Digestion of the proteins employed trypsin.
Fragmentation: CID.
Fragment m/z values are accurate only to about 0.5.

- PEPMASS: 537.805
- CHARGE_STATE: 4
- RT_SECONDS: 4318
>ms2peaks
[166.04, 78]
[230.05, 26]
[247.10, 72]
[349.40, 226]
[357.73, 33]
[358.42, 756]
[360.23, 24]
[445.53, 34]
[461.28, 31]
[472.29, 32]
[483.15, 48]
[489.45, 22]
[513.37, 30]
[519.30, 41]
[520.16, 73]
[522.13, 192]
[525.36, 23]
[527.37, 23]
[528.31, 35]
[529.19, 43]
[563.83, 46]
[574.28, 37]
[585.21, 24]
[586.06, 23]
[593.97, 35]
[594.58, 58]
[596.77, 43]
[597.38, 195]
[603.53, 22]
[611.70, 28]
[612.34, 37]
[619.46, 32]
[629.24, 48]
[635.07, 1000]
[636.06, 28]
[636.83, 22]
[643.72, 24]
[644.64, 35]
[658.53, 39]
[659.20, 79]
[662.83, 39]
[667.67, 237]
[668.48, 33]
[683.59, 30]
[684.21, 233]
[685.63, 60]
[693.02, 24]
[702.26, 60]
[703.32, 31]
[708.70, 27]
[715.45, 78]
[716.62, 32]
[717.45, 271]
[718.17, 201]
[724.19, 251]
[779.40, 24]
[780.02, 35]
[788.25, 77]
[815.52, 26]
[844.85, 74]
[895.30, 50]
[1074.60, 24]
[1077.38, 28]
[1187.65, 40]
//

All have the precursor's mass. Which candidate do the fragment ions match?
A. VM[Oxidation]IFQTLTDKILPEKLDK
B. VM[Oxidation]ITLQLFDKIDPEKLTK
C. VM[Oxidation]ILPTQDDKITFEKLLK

VM[Oxidation]ITLQLFDKIDPEKLTK, labeled B. Totals of matched b and y ions: 9 for A, 26 for B and 9 for C.

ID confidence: 0.99
Matched peaks: y4 at 489.45, y6 at 715.45, y10^2+ at 593.97, y11^2+ at 667.67, y12^2+ at 724.19, y15^3+ at 597.38, y16^3+ at 635.07, b2 at 247.10, b3 at 360.23, b4 at 461.28, b5 at 574.28, b6 at 702.26, b7 at 815.52, b10^2+ at 603.53, b12^2+ at 717.45, y6-H2O^2+ at 349.40, b10-H2O at 1187.65, b6-H2O or y17^3+ at 684.21, b6 M+1 at 703.32, y6 M+1 at 716.62